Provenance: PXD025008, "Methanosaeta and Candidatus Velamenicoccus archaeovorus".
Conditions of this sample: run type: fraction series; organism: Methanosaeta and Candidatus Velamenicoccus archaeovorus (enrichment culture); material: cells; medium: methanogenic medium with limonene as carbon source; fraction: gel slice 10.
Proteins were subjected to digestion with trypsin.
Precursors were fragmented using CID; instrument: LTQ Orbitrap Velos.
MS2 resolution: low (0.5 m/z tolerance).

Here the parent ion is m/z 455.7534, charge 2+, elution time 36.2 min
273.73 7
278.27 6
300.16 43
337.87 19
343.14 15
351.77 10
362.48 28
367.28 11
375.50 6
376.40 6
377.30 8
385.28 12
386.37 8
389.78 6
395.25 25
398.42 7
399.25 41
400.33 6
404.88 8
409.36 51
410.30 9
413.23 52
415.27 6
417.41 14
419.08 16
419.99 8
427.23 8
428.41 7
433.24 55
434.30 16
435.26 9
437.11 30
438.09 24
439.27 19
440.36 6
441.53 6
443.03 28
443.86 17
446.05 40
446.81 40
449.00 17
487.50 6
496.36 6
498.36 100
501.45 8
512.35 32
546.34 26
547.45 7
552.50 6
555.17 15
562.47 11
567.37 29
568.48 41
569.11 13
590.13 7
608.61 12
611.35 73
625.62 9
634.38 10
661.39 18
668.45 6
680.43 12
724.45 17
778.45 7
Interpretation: ADLIVVGSH (confidence 99%)
Share of listed intensity explained: 37%; Backbone bonds with an ion: 5 of 8; Residues the ladder does not order: A1-D2, V6-G7, S8-H9
Labelled peaks: 300.16 y3 or b3, 385.28 a4, 395.25 b4-H2O, 399.25 y4, 400.33 y4 iso1, 413.23 b4, 446.81 prec-H2O 2+, 498.36 y5, 512.35 b5, 611.35 y6, 668.45 b7, 724.45 y7